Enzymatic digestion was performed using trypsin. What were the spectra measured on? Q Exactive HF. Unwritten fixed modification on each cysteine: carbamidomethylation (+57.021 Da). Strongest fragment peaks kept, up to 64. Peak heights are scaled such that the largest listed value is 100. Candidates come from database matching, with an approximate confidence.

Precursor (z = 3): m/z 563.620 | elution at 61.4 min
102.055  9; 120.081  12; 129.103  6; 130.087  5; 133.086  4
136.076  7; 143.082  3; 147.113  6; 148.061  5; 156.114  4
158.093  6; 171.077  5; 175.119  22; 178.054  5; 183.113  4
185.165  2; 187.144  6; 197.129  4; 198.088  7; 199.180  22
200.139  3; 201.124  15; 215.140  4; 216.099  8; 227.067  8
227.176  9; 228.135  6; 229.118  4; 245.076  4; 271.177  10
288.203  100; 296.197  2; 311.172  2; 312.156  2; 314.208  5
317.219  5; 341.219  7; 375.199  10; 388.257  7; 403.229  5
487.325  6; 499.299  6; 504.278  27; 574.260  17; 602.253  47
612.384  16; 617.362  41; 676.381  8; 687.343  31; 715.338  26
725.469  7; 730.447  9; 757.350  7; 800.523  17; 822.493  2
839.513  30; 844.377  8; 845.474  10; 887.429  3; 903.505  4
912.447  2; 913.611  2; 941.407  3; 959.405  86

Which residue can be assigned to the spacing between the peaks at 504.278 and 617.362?
The distance between the peaks is 113.084, which fits the residue mass of leucine or isoleucine (L/I), 113.084.

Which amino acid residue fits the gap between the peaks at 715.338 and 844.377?
The match is glutamate (E): gap 129.039, residue mass 129.043.

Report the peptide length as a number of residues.
A total of 15 residues.

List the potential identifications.
SDRDGAIEDIITDLR
Match probability: 0.99

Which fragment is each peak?
175.12 = y1, 288.20 = y2, 403.23 = y3, 504.28 = y4, 617.36 = y5, 730.45 = y6, 845.47 = y7, 602.25 = b6, 715.34 = b7, 844.38 = b8, 959.41 = b9, 158.09 = y1-17, 271.18 = y2-17, 574.26 = a6, 687.34 = a7, 187.14 = internal IT-28, 197.13 = internal IT-18, 199.18 = internal II-28, 201.12 = internal DI-28, 215.14 = internal IT, 227.07 = internal ED-18, 227.18 = internal II, 229.12 = internal DI, 245.08 = internal ED, 102.06 = Imm-E

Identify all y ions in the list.
y1, y2, y3, y4, y5, y6 and y7.

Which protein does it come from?
Formin-like protein 1 (Fmnl1, Q9JL26), residues 1049 to 1063.

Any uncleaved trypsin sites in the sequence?
1 left uncut: after R3.

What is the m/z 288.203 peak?
At m/z 288.203: y2, corresponding to the last 2 residues (LR), charge 1+.